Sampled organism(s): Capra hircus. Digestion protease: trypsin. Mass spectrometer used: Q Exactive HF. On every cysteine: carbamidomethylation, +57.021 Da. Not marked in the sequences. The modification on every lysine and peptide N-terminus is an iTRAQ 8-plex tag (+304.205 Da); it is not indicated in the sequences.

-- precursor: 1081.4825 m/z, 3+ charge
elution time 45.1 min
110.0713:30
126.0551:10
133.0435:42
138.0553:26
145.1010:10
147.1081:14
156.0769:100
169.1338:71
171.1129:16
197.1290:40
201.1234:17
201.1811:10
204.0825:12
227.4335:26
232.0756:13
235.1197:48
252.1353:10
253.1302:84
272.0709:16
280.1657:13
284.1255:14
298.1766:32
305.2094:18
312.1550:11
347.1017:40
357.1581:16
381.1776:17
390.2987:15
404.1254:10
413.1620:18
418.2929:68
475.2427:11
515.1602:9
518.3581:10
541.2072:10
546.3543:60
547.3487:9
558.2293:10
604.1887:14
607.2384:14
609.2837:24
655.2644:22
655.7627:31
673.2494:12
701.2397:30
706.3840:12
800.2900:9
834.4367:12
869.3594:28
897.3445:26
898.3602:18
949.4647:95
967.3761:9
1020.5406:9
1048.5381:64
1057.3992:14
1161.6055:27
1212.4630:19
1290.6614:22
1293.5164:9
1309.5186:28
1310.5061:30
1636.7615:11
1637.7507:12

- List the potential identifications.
  IQCQDVLECADPVTPPGECCPVCPH, very high, 99%

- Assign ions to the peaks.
  110.0713: Imm-H
133.0435: Imm-C(cam)
156.0769: y1
169.1338: internal-PV-CO
197.1290: internal-PV
201.1234: internal-VT
232.0756: internal-CA
235.1197: y2-H2O
252.1353: internal-PPG
253.1302: y2
280.1657: internal-PVT-H2O
284.1255: internal-ADP
298.1766: internal-PVT
312.1550: internal-DPV
347.1017: internal-CAD
357.1581: internal-CPV
381.1776: internal-PPGE
390.2987: a1
404.1254: internal-CQD
413.1620: y3
418.2929: b1
518.3581: a2
541.2072: internal-PPGEC
546.3543: b2
604.1887: internal-PGECC
609.2837: y5
655.2644: y11++
655.7627: y11++ isotope
701.2397: internal-PPGECC
706.3840: b3
834.4367: b4
949.4647: b5
1020.5406: a6
1048.5381: b6
1161.6055: b7
1212.4630: y10
1290.6614: b8
1309.5186: y11
1636.7615: b11
1637.7507: b11 isotope

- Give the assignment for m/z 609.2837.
  Assignment for m/z 609.2837: y5, i.e. the last 5 residues (PVCPH), charge 1+.

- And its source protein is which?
  Collagen type V alpha 2 chain (COL5A2, A0A452ECL1), residues 74 to 98 (not unique: other genes encoding it, 5).